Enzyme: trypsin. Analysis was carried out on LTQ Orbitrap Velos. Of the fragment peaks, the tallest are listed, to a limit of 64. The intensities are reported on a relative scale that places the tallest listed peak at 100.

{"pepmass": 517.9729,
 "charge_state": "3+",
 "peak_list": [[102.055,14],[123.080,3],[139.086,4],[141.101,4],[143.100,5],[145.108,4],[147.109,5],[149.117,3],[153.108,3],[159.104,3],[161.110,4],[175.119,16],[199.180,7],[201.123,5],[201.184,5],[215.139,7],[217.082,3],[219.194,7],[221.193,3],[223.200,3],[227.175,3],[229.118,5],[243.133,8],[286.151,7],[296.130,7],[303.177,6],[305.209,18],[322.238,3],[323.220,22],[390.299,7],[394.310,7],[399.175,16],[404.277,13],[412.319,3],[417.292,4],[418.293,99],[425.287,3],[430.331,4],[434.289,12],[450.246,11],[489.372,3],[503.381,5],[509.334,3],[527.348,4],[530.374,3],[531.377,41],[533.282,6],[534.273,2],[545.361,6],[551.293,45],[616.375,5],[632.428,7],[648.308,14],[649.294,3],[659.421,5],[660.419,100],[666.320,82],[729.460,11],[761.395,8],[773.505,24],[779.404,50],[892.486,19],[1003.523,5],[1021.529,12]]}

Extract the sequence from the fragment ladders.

The precursor at m/z 517.9729, charge 3+, has a neutral mass of 1550.897 Da.

y ladder from the C-terminus, baseline water + proton = 19.018:
y1 175.119: +156.101 = R
y2 303.177: +128.058 = Q
y3 450.246: +147.069 = F
y4 551.293: +101.047 = T
y5 666.320: +115.027 = D
y6 779.404: +113.084 = L/I
y7 892.486: +113.082 = L/I
y8 1021.529: +129.043 = E
Delta mass, final y ion to intact peptide (MH+): 530.38 = possibly L/I + L/I, after taking off the terminal +304.21

b ladder (N-terminus first), start = proton (1.007):
b1 418.293: +417.286 = L/I with the terminal +304.21
b2 531.377: +113.084 = L/I
b3 660.419: +129.042 = E
b4 773.505: +113.086 = L/I

The matched sequence, [iTRAQ8plex]-LIEIIDTFQR, has a theoretical mass of 1550.897 Da. The masses do not tell L from I, so that choice is not read from the ladders.

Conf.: almost certain
Interpreted peaks: 660.419 -> b3, 418.293 -> b1, 666.320 -> y5, 779.404 -> y6, 551.293 -> y4, 531.377 -> b2, 773.505 -> b4, 892.486 -> y7, 175.119 -> y1, 648.308 -> y5-H2O, 102.055 -> imm E, 1021.529 -> y8, 450.246 -> y3, 243.133 -> internal IE, 761.395 -> y6-H2O, 390.299 -> a1, 286.151 -> y2-NH3, 215.139 -> internal IE-CO, 199.180 -> internal II-CO, 632.428 -> a3, 533.282 -> y4-H2O, 303.177 -> y2, 201.123 -> internal ID-CO, 503.381 -> a2, 229.118 -> internal ID, 1003.523 -> y8-H2O, 649.294 -> y5-NH3, 217.082 -> internal DT, 227.175 -> internal II